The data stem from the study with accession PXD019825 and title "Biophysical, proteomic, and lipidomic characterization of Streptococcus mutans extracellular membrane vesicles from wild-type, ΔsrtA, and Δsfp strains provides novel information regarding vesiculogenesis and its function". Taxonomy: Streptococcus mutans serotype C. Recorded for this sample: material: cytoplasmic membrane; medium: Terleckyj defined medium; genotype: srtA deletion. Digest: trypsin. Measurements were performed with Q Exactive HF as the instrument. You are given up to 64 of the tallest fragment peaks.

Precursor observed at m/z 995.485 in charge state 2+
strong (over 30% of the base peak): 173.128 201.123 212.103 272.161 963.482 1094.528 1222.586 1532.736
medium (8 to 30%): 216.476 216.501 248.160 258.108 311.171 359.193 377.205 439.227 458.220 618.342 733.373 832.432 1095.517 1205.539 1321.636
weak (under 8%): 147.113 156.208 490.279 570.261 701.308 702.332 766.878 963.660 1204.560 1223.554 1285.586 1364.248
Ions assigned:
m/z 147.11: y1 +K
m/z 248.16: y2 +T
m/z 377.21: y3 +E
m/z 490.28: y4 +I
m/z 618.34: y5 +Q
m/z 733.37: y6 +D
m/z 832.43: y7 +V
m/z 963.48: y8 +M
m/z 1094.53: y9 +M
m/z 1222.59: y10 +Q
m/z 1321.64: y11 +V
m/z 1532.74: y13 +PN
m/z 766.88: y13++
m/z 201.12: b2 +TV
m/z 272.16: b3 +A
m/z 458.22: b5 +AD
m/z 359.19: y3-H2O
m/z 1204.56: y10-H2O
m/z 1205.54: y10-NH3
m/z 173.13: a2
m/z 212.10: PN internal
m/z 258.11: AAD internal
m/z 311.17: PNV internal
m/z 439.23: PNVQ internal
m/z 701.31: PNVQMM internal
Peptide candidates:
1. TVAADPNVQMMVDQIETK (almost certain, 99%)
PTMs: none
Formula: C83H140N22O30S2
Monoisotopic mass: 1988.9547 Da
Bonds covered: 14 of 17
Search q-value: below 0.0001
Protein's organism: Streptococcus mutans
Residues the ladder does not order: T1-V2, A4-D5, P6-N7